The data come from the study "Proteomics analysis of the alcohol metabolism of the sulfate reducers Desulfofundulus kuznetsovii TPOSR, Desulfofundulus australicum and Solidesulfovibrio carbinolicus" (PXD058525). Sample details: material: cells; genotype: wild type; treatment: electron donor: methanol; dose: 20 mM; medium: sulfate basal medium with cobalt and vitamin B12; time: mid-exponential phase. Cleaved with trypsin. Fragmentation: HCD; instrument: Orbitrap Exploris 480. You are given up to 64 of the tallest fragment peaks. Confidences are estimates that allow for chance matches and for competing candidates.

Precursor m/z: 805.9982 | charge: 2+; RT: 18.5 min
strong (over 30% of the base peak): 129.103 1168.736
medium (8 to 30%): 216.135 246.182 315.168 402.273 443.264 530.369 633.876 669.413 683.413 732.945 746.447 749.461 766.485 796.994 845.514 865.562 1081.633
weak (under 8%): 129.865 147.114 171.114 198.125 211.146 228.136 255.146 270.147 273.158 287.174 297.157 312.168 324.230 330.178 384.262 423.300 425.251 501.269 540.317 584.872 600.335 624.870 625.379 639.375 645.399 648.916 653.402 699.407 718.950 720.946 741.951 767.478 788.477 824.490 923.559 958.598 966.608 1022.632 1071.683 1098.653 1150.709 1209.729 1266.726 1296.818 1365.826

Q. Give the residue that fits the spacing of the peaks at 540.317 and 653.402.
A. The observed gap, 113.085, agrees with the residue mass of leucine or isoleucine (L/I), 113.084.

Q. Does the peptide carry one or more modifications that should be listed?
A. No reportable modification.

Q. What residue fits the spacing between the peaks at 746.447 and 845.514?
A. That is a gap of 99.067, so it matches valine (V) (residue mass 99.068).

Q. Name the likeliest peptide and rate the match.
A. LGGSKPLIVTDKGVVK [99%]

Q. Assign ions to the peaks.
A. y_11+ = 1168.736; y_1-H2O+ = 129.103; y_5+ = 530.369; b_5+ = 443.264; y_8+ = 845.514; b_4+ = 315.168; b_8+ = 766.485; int SK = 216.135; b_14++ = 683.413; b_11+ = 1081.633; prec-H2O++ = 796.994; b_15++ = 732.945; y_15++ = 749.461; b_9+ = 865.562; y_4+ = 402.273; y_7+ = 746.447; b_13++ = 633.876; y_2+ = 246.182; y_9+ = 958.598; b_5-H2O+ = 425.251; b_14+ = 1365.826; b_4-H2O+ = 297.157; b_7+ = 653.402; y_12++ = 648.916; y_11++ = 584.872; int GSK = 273.158; a_4+ = 287.174; int SK-H2O = 198.125; int GSK-H2O = 255.146; b_13-H2O++ = 624.870; y_10+ = 1071.683; y_14++ = 720.946; int PLI = 324.230; int GGSK = 330.178; b_10+ = 966.608; y_1+ = 147.114; b_12+ = 1209.729; b_2+ = 171.114; b_6+ = 540.317; b_3+ = 228.136; int PLIVTD = 639.375; int PLIV = 423.300; int PL = 211.146; y_6+ = 645.399; y_4-H2O+ = 384.262